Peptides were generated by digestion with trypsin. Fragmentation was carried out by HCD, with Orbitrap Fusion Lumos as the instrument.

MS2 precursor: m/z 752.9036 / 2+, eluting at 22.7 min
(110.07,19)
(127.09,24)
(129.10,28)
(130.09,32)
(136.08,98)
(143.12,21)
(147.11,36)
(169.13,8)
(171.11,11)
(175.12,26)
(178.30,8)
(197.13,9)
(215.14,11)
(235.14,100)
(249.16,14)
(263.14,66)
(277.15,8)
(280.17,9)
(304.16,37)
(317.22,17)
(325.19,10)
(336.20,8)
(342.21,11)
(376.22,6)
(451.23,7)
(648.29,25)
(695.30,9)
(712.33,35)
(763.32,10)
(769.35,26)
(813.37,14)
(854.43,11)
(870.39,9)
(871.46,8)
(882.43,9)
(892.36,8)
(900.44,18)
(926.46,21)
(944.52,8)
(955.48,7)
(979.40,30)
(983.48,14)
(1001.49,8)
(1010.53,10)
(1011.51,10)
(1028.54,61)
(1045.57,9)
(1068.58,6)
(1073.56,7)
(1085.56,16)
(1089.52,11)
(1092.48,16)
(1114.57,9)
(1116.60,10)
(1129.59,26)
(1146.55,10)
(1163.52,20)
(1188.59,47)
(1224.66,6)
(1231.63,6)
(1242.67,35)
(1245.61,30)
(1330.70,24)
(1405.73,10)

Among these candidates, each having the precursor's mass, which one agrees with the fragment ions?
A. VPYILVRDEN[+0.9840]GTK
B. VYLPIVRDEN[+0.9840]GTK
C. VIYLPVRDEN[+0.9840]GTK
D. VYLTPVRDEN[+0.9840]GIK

Best fit: D

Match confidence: very strong, 99%
Identified fragments:
y1-H2O 129.10
y1-NH3 130.09
imm(Y) 136.08
int. GI-CO 143.12
y1 147.11
int. PV-CO 169.13
int. GI 171.11
int. PV 197.13
int. LT 215.14
a2 235.14
int. YL-CO 249.16
b2 263.14
int. YL 277.15
y3 317.22
b3 376.22
int. PVRDEN[+0.9840] 712.33
b8 944.52
y9-H2O 1010.53
y9-NH3 1011.51
y9 1028.54
a9 1045.57
b9 1073.56
y10 1129.59
b10 1188.59
y11-H2O 1224.66
y11 1242.67
b11 1245.61
y12 1405.73